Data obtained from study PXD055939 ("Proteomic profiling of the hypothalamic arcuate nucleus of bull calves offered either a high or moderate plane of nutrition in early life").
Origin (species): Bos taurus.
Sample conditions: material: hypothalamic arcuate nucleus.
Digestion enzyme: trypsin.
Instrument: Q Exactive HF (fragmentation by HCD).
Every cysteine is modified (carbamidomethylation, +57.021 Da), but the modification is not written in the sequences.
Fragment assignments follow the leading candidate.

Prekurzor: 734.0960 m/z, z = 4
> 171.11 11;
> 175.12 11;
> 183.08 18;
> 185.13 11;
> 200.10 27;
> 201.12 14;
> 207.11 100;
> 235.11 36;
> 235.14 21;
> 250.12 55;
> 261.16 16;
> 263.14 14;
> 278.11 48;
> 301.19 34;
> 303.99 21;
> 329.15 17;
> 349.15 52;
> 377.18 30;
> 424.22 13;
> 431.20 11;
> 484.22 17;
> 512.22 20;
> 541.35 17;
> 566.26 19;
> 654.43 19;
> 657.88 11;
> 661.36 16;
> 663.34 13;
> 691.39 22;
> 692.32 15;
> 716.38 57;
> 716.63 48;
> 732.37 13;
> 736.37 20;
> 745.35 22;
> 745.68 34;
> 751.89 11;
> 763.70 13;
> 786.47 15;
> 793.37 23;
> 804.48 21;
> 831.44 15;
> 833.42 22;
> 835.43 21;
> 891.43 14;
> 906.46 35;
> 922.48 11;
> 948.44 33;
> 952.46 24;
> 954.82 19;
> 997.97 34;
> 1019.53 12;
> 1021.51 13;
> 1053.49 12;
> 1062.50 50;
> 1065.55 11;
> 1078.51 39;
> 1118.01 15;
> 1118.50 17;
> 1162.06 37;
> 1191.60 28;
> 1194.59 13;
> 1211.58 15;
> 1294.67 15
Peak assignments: 261.16 [y_2+ +NK] | 424.22 [y_3+ +Y] | 692.32 [y_5+ +HM] | 793.37 [y_6+ +T] | 906.46 [y_7+ +L] | 1019.53 [y_8+ +I] | 1294.67 [y_10+ +FQ] | 751.89 [y_12++ +HA] | 833.42 [y_13++ +Y] | 948.44 [y_15++ +DD] | 997.97 [y_16++ +V] | 1062.50 [y_17++ +E] | 1162.06 [y_19++ +AQ] | 1211.58 [y_20++ +V] | 235.11 [b_2+ +AY] | 349.15 [b_3+ +N] | 512.22 [b_4+ +Y] | 1053.49 [y_17-H2O++] | 1118.01 [y_18-NH3++] | 207.11 [a_2+] | 484.22 [a_4+] | 329.15 [internal-AQE] | 377.18 [internal-NYV]
Call: AYNYVAQEVDDYHAFQILTHMYNK
Assignment confidence: firm, 99%
Molecular formula: C134H189N33O40S; Precursor error: +2.0 ppm; Matched intensity: 42%; From protein: UDP-glucose ceramide glucosyltransferase-like 1 (UGGT1, A0AAA9TE87); Position in protein: 554-577; Species: Bos taurus; Precursor neutral mass: 2932.355 Da; Order not shown by the fragments: A1-Y2, A6-Q7, H13-A14, F15-Q16, H20-M21, N23-K24